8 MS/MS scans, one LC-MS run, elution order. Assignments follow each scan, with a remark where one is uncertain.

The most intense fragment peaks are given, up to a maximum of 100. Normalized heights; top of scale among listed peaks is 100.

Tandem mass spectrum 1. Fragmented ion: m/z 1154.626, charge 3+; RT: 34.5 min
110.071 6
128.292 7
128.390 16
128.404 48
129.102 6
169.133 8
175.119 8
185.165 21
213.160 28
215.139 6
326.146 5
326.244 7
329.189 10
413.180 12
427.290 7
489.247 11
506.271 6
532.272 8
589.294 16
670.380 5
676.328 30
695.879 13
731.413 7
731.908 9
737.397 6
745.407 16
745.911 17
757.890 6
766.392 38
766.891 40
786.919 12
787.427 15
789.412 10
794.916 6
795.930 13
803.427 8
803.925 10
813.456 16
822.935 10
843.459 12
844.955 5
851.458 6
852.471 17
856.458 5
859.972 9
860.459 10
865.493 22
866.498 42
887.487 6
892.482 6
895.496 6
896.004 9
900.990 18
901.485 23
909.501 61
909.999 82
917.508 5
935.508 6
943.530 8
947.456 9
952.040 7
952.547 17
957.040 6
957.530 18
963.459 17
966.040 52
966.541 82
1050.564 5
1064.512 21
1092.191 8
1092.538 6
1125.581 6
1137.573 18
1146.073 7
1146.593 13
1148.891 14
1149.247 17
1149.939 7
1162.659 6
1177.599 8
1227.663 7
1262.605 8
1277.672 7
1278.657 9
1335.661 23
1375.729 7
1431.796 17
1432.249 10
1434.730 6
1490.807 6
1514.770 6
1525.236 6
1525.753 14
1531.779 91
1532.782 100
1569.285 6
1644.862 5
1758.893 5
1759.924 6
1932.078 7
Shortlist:
1) LVLTGADKHNLNNVTLNIPVGTLTC(+71.04)ISGPSGSGK (confidence 0.75)
Measured neutral mass: 3460.856 Da
Peak assignments:
  110.07 immonium H
  129.10 y(1)-H2O
  185.17 a(2)
  213.16 b(2)
  215.14 internal LT
  326.24 b(3)
  427.29 b(4)
  532.27 y(6)
  589.29 y(7)
  670.38 b(7)
  676.33 y(8)
  695.88 b(13)^2
  745.41 b(14)^2
  745.91 b(14)^2 iso1
  757.89 y(16)-NH3^2
  766.39 y(16)^2
  766.89 y(16)^2 iso1
  786.92 b(15)-H2O^2
  787.43 b(15)-NH3^2
  789.41 y(9)
  795.93 b(15)^2
  822.94 y(17)^2
  843.46 b(16)-H2O^2
  852.47 b(16)^2
  900.99 b(17)-NH3^2
  901.49 b(17)-NH3^2 iso1
  909.50 b(17)^2
  910.00 b(17)^2 iso1
  957.04 b(18)-H2O^2
  957.53 b(18)-NH3^2
  963.46 y(10)
  966.04 b(18)^2
  966.54 b(18)^2 iso1
  1064.51 y(11)
  1162.66 b(11)
  1177.60 y(12)
  1335.66 y(14)
  1434.73 y(15)
  1514.77 y(16)-NH3
  1531.78 y(16)
  1532.78 y(16) iso1
  1644.86 y(17)
  1758.89 y(18)

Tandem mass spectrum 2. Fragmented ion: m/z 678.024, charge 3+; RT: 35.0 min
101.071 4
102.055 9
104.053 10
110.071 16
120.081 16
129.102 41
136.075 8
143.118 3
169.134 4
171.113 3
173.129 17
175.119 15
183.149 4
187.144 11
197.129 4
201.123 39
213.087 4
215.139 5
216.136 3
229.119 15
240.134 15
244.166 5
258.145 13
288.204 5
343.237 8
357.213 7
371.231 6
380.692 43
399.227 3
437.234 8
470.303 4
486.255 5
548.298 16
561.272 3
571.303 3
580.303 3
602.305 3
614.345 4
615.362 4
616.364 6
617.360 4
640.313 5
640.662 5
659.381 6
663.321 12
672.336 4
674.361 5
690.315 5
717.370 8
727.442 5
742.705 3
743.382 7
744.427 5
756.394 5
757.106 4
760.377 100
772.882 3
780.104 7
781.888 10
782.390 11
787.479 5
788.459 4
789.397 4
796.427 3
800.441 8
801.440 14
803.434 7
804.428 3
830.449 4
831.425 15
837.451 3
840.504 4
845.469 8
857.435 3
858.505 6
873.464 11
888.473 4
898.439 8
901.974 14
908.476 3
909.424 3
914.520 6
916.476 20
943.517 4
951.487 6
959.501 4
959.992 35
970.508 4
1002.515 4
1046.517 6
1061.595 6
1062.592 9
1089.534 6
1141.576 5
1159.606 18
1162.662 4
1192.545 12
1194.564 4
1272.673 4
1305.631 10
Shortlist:
1) ISGLVEKLCSELPDC(+71.04)AKR (confidence 0.70)
Measured neutral mass: 2031.050 Da
Peak assignments:
  102.06 immonium E
  143.12 internal GL-CO
  171.11 internal GL
  173.13 a(2)
  175.12 y(1)
  201.12 b(2)
  213.09 internal PD
  229.12 internal VE
  240.13 b(3)-H2O
  258.15 b(3)
  343.24 a(4)
  357.21 internal VEK
  371.23 b(4)
  380.69 y(6)^2
  399.23 internal GLVE
  437.23 y(7)^2
  470.30 b(5)
  548.30 y(4)
  571.30 b(11)-H2O^2
  580.30 b(11)^2
  663.32 y(5)
  717.37 y(12)^2
  727.44 b(7)
  760.38 y(6)
  772.88 y(13)-H2O^2
  781.89 y(13)^2
  782.39 y(13)^2 iso1
  831.43 y(14)^2
  873.46 y(7)
  916.48 y(16)^2
  943.52 b(9)
  951.49 y(17)-NH3^2
  959.99 y(17)^2
  1002.52 y(8)
  1089.53 y(9)
  1159.61 b(11)
  1192.55 y(10)
  1272.67 b(12)
  1305.63 y(11)

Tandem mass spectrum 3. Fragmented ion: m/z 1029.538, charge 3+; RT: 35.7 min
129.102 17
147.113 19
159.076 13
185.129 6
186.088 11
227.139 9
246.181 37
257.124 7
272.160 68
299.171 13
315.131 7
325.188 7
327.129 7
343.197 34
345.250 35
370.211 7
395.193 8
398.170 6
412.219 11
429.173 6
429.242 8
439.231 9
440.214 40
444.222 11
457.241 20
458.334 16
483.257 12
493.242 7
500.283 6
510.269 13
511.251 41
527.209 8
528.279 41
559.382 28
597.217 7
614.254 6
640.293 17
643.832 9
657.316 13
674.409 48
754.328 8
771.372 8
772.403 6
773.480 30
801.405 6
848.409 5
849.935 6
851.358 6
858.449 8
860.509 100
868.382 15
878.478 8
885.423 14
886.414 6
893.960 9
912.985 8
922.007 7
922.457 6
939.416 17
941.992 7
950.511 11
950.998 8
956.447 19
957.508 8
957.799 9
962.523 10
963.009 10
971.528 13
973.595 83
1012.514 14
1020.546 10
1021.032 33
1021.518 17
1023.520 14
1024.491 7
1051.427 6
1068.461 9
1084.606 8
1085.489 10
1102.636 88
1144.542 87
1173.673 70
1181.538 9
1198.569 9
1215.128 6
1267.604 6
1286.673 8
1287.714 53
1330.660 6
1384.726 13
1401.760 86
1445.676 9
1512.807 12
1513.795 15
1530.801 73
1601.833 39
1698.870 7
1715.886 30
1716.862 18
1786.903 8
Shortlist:
1) VTSLEKNQTVADIIKDSVPSGMSIQPGDR picked at isotope +1 (confidence 0.60)
Measured neutral mass: 3085.592 Da (M+1 peak)
Peak assignments:
  444.22 y(4)
  643.83 b(12)^2
  657.32 y(13)-NH3^2
  772.40 y(7)
  878.48 b(16)^2
  885.42 y(8)-H2O
  886.41 y(8)-NH3
  912.99 b(17)-H2O^2
  922.01 b(17)^2
  962.52 b(18)-H2O^2
  963.01 b(18)-NH3^2
  971.53 b(18)^2
  1023.52 precursor-NH3^3
  1144.54 y(11)
  1286.67 b(12)
  1330.66 y(13)
  1445.68 y(14)
  1512.81 b(14)

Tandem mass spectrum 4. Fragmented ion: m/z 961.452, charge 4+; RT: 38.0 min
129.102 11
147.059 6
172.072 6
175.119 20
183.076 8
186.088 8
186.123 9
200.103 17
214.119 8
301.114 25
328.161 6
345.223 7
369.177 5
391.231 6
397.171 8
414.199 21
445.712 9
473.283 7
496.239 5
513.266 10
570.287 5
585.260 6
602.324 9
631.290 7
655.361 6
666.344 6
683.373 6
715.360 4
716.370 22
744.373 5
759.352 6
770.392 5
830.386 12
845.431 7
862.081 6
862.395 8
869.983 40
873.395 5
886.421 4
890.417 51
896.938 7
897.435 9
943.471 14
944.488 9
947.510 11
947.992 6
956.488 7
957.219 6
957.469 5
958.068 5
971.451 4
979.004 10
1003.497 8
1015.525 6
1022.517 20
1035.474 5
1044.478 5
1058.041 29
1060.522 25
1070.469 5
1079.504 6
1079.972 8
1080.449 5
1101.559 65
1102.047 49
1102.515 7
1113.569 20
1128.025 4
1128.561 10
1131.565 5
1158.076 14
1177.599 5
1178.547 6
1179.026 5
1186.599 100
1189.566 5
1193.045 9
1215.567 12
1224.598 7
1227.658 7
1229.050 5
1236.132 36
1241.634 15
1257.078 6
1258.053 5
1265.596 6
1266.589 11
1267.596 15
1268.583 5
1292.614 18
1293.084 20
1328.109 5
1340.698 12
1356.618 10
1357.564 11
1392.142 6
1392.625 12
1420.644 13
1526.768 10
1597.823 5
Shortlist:
1) AQGGIAAVWDRNDSFEDHVADTLDAGAGLC(+71.04)NEQAVR (confidence 0.40)
Measured neutral mass: 3841.779 Da
Peak assignments:
  175.12 y(1)
  183.08 b(2)-NH3
  186.09 internal GAG
  200.10 b(2)
  345.22 y(3)
  445.71 y(7)^2
  473.28 y(4)
  602.32 y(5)
  716.37 y(6)
  744.37 y(14)^2
  830.39 y(23)^3
  873.40 y(7)-NH3
  890.42 y(7)
  1003.50 y(8)
  1060.52 y(9)
  1128.03 b(21)^2
  1131.57 y(10)
  1178.55 b(22)^2
  1193.05 y(22)-NH3^2
  1328.11 b(25)^2
  1356.62 b(26)^2
  1392.14 b(27)^2
  1420.64 b(28)^2

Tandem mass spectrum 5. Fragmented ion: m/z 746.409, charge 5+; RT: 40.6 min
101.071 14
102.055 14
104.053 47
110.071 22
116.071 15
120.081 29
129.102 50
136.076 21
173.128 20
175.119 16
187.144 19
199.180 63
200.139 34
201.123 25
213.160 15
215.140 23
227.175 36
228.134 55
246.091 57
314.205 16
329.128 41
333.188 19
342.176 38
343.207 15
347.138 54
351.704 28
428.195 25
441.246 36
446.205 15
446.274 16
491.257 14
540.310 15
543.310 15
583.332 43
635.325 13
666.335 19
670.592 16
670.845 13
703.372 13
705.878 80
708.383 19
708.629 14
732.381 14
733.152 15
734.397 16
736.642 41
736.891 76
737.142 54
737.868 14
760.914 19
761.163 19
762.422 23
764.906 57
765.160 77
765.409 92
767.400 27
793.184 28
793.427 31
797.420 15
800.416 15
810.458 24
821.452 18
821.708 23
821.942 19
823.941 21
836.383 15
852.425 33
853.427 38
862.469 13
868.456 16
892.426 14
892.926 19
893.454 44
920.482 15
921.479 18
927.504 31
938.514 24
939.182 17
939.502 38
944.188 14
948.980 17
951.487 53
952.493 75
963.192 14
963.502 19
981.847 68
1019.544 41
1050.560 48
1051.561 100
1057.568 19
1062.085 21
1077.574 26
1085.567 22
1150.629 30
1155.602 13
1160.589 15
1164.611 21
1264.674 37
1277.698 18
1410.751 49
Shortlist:
1) MNTVLIIGAGGVGHVVANKC(+71.04)AQLPDIFQNIHLASR (confidence 0.35)
Measured neutral mass: 3727.009 Da
Peak assignments:
  101.07 immonium Q
  104.05 immonium M
  110.07 immonium H
  120.08 immonium F
  175.12 y(1)
  246.09 b(2)
  314.21 internal TVL
  329.13 b(3)-H2O
  333.19 y(3)
  347.14 b(3)
  428.20 b(4)-H2O
  446.21 b(4)
  446.27 y(4)
  583.33 y(5)
  705.88 y(12)^2
  762.42 y(13)^2
  793.43 y(7)-NH3
  810.46 y(7)
  921.48 y(8)-NH3
  938.51 y(8)
  948.98 y(16)^2
  981.85 y(28)^3
  1019.54 y(29)^3
  1150.63 b(23)-H2O^2
  1264.67 y(22)-NH3^2
  1410.75 y(12)

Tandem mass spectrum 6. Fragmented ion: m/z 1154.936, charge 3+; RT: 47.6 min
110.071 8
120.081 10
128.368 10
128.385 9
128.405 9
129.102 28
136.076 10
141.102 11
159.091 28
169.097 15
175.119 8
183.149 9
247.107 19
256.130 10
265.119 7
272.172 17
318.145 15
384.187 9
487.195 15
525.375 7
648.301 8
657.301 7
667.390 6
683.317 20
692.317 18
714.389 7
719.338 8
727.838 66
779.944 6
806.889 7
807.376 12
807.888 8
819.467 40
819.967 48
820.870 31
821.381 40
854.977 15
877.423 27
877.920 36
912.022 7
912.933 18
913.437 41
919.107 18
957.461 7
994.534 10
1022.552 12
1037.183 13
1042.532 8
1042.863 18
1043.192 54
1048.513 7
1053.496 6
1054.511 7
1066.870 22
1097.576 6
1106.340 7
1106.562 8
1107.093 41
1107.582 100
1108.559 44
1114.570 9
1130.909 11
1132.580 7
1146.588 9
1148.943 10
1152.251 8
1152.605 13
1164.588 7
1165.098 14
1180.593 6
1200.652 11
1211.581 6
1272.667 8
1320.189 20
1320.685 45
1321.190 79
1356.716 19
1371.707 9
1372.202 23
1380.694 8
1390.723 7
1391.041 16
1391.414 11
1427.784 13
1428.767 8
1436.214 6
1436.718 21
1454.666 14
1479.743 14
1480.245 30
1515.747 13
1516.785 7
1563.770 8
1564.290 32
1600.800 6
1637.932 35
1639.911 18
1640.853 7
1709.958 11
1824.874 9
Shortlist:
1) AAHELERMDASTAAWLAPLAGVNLELKEIEGR picked at isotope +1 (confidence 0.90)
Modified residues: none
Backbone bonds with an ion: 9 of 31
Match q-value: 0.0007
Measured neutral mass: 3461.786 Da (M+1 peak)
Peak assignments:
  110.07 immonium H
  159.09 immonium W
  175.12 y(1)
  683.32 b(13)-H2O^2
  692.32 b(13)^2
  714.39 y(13)^2
  719.34 b(14)-NH3^2
  727.84 b(14)^2
  819.47 y(15)^2
  819.97 y(15)^2 iso1
  820.87 b(15)^2
  854.98 y(16)^2
  877.42 b(16)^2
  877.92 b(16)^2 iso1
  912.93 b(17)^2
  913.44 b(17)^2 iso1
  1053.50 b(9)
  1148.94 precursor-NH3^3
  1200.65 y(10)
  1427.78 y(13)
  1454.67 b(14)
  1637.93 y(15)
  1824.87 b(17)

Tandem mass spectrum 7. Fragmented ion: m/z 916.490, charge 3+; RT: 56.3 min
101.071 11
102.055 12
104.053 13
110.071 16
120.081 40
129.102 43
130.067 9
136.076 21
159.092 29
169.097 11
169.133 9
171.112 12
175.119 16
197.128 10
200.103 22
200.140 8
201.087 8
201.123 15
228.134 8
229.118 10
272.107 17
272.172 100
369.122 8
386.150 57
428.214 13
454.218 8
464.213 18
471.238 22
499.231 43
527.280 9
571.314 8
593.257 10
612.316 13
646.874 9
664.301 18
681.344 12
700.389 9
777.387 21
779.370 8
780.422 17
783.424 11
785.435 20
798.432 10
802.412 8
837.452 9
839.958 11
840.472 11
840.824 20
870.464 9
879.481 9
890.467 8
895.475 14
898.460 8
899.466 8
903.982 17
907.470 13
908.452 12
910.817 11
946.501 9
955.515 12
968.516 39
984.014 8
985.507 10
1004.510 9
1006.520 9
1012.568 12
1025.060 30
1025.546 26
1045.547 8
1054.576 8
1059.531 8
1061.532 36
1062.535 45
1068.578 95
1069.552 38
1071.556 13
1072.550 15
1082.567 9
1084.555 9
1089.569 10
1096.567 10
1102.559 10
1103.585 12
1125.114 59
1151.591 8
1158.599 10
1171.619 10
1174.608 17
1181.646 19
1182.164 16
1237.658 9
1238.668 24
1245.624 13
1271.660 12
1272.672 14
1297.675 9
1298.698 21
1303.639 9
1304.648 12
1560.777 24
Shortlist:
1) (+26.02)-MNNLLSIEQLTGDEIRDLLALGHR (confidence 0.35)
Measured neutral mass: 2746.448 Da
Peak assignments:
  101.07 immonium Q
  102.06 immonium E
  104.05 immonium M
  110.07 immonium H
  130.07 a(1)
  175.12 y(1)
  272.11 b(2)
  369.12 b(3)-NH3
  386.15 b(3)
  471.24 a(4)
  499.23 b(4)
  612.32 b(5)
  646.87 y(11)^2
  681.34 b(6)-H2O
  783.42 y(14)^2
  839.96 y(15)^2
  895.48 y(16)-NH3^2
  903.98 y(16)^2
  910.82 precursor-NH3^3
  968.52 y(17)^2
  1025.06 y(18)^2
  1068.58 y(19)^2
  1089.57 b(19)-NH3^2
  1125.11 y(20)^2
  1181.65 y(21)^2
  1238.67 y(22)^2

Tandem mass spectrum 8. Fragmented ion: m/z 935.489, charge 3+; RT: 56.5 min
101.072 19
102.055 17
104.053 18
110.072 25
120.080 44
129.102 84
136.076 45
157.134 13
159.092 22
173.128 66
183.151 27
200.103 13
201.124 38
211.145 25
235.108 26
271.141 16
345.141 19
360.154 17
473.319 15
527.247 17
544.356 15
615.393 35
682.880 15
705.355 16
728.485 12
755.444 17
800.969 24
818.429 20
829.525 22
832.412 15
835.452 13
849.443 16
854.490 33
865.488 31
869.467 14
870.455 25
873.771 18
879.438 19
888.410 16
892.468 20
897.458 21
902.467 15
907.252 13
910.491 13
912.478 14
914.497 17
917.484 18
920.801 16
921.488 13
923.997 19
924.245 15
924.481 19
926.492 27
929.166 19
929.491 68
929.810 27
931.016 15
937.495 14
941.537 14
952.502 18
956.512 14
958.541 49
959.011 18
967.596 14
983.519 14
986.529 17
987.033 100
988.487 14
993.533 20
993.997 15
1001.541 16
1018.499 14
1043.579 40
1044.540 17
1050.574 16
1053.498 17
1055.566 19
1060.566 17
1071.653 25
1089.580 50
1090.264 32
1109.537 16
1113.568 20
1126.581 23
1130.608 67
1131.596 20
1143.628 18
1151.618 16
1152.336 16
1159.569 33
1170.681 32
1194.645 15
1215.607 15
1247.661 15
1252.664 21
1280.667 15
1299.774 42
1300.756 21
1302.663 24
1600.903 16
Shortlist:
1) SITDQC(+71.04)IGWETTVEVLETLAAAVRK (confidence 0.90)
Modified residues: propionamide on C6
Backbone bonds with an ion: 15 of 24
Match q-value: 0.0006
Measured neutral mass: 2803.445 Da
Peak assignments:
  101.07 immonium Q
  102.06 immonium E
  129.10 y(1)-H2O
  159.09 immonium W
  173.13 a(2)
  201.12 b(2)
  345.14 internal TDQ
  473.32 y(4)
  527.25 b(5)-H2O
  544.36 y(5)
  615.39 y(6)
  728.49 y(7)
  800.97 y(15)^2
  829.53 y(8)
  865.49 y(16)^2
  929.49 precursor-H2O^3
  929.81 precursor-NH3^3
  941.54 y(9)-NH3
  958.54 y(17)^2
  987.03 y(18)^2
  1043.58 y(19)^2
  1071.65 y(10)
  1130.61 y(20)^2
  1194.65 y(21)^2
  1299.77 y(12)
  1302.66 y(23)^2
  1600.90 y(15)

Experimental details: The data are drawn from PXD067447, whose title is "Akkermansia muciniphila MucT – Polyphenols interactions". Sample source (organism): Akkermansia muciniphila ATCC BAA-835. Sample details: strain: MucT (ATCC BAA-835); material: cells; medium: basal medium; treatment: vehicle control; time: 21 h. Enzyme: trypsin. Recorded with HCD fragmentation (instrument: Orbitrap Exploris 480).